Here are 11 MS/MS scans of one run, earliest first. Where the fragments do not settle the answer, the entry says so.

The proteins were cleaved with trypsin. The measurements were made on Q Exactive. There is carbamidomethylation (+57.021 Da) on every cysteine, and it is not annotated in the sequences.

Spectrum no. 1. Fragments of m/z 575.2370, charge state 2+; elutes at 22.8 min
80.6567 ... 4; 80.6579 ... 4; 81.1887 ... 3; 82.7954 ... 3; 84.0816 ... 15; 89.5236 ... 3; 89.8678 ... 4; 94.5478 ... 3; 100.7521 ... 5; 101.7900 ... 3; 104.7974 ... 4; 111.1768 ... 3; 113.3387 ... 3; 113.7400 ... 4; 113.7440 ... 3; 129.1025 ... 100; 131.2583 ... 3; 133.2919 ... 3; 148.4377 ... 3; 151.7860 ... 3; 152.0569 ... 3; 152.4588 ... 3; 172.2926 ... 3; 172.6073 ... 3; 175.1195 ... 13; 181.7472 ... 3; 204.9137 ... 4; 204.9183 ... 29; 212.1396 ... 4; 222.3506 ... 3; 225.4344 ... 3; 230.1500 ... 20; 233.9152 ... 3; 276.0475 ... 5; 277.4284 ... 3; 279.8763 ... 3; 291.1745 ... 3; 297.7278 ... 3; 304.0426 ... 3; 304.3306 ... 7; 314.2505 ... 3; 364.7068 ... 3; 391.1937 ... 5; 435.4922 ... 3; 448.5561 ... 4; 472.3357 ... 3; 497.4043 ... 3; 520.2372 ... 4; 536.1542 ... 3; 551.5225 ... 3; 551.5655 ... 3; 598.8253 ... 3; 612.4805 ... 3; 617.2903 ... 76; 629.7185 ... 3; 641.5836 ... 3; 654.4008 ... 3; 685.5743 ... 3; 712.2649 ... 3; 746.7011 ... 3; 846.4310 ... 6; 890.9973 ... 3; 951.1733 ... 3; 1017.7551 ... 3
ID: (+42.01)-MAACGPETDR (35%)
Peak labels:
m/z 175.1195: y1
m/z 391.1937: y3
m/z 520.2372: y4
m/z 617.2903: y5

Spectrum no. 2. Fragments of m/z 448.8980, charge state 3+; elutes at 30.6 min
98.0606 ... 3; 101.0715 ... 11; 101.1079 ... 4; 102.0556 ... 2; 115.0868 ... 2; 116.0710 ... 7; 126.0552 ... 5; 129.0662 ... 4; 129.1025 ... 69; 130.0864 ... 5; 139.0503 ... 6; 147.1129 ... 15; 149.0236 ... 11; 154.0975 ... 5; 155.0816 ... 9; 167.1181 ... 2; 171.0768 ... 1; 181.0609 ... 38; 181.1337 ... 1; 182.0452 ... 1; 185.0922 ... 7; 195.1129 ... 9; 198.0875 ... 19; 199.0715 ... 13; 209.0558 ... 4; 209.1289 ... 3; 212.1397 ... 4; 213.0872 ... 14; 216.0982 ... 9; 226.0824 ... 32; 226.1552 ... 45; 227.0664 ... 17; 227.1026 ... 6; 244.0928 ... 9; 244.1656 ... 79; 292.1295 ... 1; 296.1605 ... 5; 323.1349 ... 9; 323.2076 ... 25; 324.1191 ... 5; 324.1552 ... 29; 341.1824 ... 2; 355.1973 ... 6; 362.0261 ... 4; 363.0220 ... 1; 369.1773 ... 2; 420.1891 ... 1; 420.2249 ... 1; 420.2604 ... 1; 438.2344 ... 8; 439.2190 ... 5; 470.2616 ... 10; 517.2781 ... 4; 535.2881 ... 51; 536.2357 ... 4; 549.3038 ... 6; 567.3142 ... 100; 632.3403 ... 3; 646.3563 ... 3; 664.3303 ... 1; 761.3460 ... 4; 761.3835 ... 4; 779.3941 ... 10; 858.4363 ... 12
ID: unassigned

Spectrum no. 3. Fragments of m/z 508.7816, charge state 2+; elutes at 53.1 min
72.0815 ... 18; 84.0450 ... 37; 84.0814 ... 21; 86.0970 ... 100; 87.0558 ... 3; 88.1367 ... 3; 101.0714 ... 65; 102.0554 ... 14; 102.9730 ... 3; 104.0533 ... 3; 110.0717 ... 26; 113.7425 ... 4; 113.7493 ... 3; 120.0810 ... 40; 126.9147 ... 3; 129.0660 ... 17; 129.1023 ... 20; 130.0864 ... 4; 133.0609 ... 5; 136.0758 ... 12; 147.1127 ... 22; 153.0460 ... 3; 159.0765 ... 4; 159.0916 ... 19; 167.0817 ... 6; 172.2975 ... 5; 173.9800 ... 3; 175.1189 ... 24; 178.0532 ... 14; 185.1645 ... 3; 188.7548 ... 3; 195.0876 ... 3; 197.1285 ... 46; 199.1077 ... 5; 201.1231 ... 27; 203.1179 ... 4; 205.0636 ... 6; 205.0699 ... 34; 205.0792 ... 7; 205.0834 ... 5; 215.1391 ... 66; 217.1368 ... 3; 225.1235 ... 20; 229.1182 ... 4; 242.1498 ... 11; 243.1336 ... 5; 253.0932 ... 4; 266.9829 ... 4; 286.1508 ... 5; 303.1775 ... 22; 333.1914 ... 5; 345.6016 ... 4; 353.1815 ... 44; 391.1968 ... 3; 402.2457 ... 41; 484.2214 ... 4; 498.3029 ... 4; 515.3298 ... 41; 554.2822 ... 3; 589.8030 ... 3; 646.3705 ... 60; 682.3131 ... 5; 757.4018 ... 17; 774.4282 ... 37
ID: EIQMLVQR (99%)
Monoisotopic mass: 1015.5485 Da | Share of listed intensity explained: 60% | Stretches of unproven order: E1-I2
Peak labels:
m/z 72.0815: immonium V
m/z 84.0450: immonium E-18
m/z 86.0970: immonium L/I
m/z 101.0714: immonium Q
m/z 102.0554: a1
m/z 104.0533: immonium M
m/z 175.1189: y1
m/z 215.1391: a2
m/z 225.1235: b2-18
m/z 242.1498: IQ internal
m/z 243.1336: b2
m/z 286.1508: y2-17
m/z 303.1775: y2
m/z 353.1815: b3-18
m/z 402.2457: y3
m/z 484.2214: b4-18
m/z 498.3029: y4-17
m/z 515.3298: y4
m/z 646.3705: y5
m/z 757.4018: y6-17
m/z 774.4282: y6

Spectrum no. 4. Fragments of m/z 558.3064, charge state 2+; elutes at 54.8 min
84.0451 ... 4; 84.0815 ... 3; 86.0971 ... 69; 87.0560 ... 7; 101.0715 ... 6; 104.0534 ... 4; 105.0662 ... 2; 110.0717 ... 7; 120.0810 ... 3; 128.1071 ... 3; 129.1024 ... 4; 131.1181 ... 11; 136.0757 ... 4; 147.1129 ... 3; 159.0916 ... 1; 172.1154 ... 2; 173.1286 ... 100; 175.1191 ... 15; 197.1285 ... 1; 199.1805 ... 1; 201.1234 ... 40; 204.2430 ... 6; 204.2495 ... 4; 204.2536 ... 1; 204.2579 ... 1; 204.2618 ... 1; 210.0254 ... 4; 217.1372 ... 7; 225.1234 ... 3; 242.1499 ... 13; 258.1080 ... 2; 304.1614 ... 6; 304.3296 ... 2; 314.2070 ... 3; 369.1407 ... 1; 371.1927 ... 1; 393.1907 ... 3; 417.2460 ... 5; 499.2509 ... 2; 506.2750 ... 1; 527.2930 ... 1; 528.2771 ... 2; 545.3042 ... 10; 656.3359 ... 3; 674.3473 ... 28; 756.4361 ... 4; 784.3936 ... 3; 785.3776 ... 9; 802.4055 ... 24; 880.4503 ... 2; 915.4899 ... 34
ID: no reliable match

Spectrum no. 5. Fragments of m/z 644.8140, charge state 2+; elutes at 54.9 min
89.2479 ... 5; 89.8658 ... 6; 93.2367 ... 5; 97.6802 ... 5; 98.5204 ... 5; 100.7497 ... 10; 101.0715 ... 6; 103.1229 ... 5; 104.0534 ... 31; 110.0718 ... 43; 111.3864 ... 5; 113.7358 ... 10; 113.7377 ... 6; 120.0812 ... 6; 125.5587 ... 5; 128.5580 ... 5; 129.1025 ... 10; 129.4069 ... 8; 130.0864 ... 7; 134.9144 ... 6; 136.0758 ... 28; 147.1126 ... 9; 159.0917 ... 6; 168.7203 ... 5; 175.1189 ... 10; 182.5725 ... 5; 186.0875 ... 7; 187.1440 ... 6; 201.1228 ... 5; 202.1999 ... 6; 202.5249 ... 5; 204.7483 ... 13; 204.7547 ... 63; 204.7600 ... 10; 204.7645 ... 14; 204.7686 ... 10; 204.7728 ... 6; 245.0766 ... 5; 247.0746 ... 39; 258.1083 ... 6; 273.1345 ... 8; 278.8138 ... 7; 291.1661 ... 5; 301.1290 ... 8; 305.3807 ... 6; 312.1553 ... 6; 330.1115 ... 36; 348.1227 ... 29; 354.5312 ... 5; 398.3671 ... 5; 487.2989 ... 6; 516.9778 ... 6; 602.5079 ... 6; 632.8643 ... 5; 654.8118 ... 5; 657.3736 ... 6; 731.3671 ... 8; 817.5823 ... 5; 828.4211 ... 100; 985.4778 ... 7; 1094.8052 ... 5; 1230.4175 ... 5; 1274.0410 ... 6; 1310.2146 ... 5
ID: MDTLPEDIQAR (95%)
Monoisotopic mass: 1287.6129 Da | Share of listed intensity explained: 36% | Stretches of unproven order: M1-D2, E6-D7, I8-A10
Peak labels:
m/z 101.0715: immonium Q
m/z 104.0534: immonium M
m/z 175.1189: y1
m/z 247.0746: b2
m/z 330.1115: b3-18
m/z 348.1227: b3
m/z 487.2989: y4
m/z 731.3671: y6
m/z 828.4211: y7

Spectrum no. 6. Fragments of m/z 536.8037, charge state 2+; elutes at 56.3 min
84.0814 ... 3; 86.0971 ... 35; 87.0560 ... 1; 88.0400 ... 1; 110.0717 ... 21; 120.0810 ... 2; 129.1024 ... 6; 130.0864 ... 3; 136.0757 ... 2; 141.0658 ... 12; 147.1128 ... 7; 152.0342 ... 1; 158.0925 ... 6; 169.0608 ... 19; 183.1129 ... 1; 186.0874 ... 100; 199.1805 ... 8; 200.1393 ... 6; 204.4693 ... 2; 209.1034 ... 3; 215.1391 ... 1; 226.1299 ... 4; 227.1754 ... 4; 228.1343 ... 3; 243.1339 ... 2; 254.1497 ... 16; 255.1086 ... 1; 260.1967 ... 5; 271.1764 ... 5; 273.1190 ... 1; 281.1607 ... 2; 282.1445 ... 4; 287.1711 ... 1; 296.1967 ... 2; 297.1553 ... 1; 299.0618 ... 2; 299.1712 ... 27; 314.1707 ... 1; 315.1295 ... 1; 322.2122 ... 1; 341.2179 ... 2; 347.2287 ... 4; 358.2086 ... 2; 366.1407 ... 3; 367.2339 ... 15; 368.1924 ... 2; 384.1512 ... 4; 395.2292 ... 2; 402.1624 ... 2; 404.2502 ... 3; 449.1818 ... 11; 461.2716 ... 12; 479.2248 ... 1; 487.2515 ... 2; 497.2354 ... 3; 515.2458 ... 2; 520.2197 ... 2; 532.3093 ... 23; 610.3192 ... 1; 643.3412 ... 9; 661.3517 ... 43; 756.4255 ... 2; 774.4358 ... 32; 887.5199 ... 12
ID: QGLIEAISNK (95%)
Monoisotopic mass: 1071.5924 Da | Share of listed intensity explained: 71% | Stretches of unproven order: Q1-G2, I7-N9
Peak labels:
m/z 84.0814: immonium K-17
m/z 86.0971: immonium L/I
m/z 87.0560: immonium N
m/z 129.1024: y1-18
m/z 130.0864: y1-17
m/z 147.1128: y1
m/z 158.0925: a2
m/z 169.0608: b2-17
m/z 186.0874: b2
m/z 199.1805: LI-28 internal
m/z 215.1391: IE-28 internal
m/z 227.1754: LI internal
m/z 243.1339: IE internal
m/z 271.1764: a3
m/z 281.1607: b3-18
m/z 282.1445: b3-17
m/z 299.1712: b3
m/z 314.1707: IEA internal
m/z 395.2292: b4-17
m/z 461.2716: y4
m/z 532.3093: y5
m/z 643.3412: y6-18
m/z 661.3517: y6
m/z 756.4255: y7-18
m/z 774.4358: y7
m/z 887.5199: y8

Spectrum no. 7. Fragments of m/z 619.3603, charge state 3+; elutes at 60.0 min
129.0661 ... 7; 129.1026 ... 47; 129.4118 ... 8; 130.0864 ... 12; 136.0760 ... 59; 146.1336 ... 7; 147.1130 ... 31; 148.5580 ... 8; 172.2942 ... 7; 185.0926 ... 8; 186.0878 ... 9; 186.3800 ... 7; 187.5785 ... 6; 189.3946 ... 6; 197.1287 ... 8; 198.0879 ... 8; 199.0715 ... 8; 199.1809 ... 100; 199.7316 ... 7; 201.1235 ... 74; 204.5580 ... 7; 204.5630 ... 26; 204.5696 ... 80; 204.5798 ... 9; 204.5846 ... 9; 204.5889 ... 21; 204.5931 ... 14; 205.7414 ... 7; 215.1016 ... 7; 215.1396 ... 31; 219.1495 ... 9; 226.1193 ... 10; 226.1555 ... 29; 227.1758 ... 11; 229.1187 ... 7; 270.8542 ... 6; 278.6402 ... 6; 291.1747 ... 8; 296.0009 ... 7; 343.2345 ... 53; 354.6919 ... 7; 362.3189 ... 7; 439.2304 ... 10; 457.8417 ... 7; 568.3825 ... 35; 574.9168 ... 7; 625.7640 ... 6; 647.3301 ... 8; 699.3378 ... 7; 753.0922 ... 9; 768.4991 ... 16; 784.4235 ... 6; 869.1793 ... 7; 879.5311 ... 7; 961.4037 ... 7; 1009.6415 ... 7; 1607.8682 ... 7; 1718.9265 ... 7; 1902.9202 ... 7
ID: not identified

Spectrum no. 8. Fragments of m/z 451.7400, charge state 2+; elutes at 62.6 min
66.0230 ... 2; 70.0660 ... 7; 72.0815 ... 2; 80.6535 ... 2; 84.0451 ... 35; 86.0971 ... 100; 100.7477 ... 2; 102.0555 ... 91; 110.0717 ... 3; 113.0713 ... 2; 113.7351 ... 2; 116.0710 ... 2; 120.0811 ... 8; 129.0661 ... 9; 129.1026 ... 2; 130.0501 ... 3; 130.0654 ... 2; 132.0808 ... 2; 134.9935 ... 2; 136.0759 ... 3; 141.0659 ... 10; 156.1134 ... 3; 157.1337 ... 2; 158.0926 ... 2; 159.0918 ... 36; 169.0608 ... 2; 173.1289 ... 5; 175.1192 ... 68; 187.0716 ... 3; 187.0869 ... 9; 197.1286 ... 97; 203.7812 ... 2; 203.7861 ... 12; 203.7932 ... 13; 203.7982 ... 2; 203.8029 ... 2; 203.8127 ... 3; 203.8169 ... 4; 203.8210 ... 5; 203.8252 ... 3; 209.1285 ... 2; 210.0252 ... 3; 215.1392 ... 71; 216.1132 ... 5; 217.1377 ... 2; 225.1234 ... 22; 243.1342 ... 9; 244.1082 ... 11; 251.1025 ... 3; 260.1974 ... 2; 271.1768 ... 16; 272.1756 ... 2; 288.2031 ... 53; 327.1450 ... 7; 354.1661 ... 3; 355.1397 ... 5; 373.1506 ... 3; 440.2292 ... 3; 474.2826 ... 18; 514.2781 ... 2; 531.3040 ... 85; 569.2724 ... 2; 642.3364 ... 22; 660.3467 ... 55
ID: ELEGWIR (90%)
Monoisotopic mass: 901.4658 Da | Share of listed intensity explained: 74% | Stretches of unproven order: E1-L2
Peak labels:
m/z 84.0451: immonium E-18
m/z 86.0971: immonium L/I
m/z 102.0555: a1
m/z 158.0926: y1-17
m/z 159.0918: immonium W
m/z 169.0608: EG-18 internal
m/z 175.1192: y1
m/z 187.0716: EG internal
m/z 215.1392: a2
m/z 216.1132: GW-28 internal
m/z 225.1234: b2-18
m/z 243.1342: b2
m/z 244.1082: GW internal
m/z 271.1768: y2-17
m/z 288.2031: y2
m/z 354.1661: b3-18
m/z 355.1397: EGW-18 internal
m/z 373.1506: EGW internal
m/z 474.2826: y3
m/z 514.2781: y4-17
m/z 531.3040: y4
m/z 642.3364: y5-18
m/z 660.3467: y5

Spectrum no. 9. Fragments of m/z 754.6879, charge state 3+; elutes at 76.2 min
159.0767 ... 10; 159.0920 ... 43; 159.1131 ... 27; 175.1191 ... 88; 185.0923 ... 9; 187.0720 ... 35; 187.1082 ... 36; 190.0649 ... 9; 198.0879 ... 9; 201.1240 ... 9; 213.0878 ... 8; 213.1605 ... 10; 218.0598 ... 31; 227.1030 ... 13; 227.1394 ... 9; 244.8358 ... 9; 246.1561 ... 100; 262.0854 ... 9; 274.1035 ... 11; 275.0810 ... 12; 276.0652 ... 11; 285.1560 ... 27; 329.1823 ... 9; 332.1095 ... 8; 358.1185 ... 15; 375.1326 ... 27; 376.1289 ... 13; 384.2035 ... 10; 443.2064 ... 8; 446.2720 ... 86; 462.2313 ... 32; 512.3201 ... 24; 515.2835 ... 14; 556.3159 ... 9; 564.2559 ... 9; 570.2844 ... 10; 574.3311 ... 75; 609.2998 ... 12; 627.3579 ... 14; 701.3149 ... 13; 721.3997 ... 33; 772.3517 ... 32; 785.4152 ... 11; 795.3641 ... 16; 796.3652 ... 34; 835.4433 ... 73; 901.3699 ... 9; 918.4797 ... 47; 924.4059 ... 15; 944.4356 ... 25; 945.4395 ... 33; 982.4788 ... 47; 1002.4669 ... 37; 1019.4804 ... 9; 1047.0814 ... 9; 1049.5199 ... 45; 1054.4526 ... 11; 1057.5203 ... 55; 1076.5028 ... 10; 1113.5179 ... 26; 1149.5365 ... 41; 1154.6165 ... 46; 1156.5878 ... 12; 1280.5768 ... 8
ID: unassigned

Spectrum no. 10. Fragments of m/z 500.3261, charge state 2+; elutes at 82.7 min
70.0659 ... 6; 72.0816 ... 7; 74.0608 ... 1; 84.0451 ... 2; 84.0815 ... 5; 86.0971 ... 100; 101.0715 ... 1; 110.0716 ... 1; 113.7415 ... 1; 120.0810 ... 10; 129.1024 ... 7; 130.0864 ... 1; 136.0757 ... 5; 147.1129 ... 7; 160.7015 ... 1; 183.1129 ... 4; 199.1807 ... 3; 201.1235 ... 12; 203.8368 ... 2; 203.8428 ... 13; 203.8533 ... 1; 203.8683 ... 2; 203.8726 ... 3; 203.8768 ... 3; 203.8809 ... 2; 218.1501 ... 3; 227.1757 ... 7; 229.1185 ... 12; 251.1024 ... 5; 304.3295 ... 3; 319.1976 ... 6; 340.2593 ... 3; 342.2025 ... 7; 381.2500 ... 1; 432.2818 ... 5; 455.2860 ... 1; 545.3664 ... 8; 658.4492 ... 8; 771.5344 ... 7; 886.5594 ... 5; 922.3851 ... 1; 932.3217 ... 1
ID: no confident match

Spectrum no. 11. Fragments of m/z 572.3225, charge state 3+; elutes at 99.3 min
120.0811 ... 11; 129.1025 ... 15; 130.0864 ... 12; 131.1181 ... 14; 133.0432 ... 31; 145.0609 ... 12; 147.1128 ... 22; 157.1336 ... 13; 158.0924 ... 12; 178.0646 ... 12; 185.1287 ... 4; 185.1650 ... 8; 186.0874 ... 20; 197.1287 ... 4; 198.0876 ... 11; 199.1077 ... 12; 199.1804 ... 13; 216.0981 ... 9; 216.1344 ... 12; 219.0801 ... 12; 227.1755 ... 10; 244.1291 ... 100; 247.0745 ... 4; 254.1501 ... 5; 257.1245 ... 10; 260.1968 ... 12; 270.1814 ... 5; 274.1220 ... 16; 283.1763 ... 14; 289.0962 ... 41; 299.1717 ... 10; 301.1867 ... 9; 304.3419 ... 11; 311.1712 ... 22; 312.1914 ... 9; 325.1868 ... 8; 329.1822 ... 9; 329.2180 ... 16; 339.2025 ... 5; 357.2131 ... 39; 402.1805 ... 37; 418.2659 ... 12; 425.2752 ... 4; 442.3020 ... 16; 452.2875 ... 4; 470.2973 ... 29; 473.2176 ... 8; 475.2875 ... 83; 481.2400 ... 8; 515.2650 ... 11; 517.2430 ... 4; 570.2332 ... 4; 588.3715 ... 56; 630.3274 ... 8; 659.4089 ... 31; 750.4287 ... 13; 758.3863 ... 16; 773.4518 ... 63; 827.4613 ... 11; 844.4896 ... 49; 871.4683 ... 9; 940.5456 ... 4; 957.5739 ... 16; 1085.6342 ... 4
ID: not identified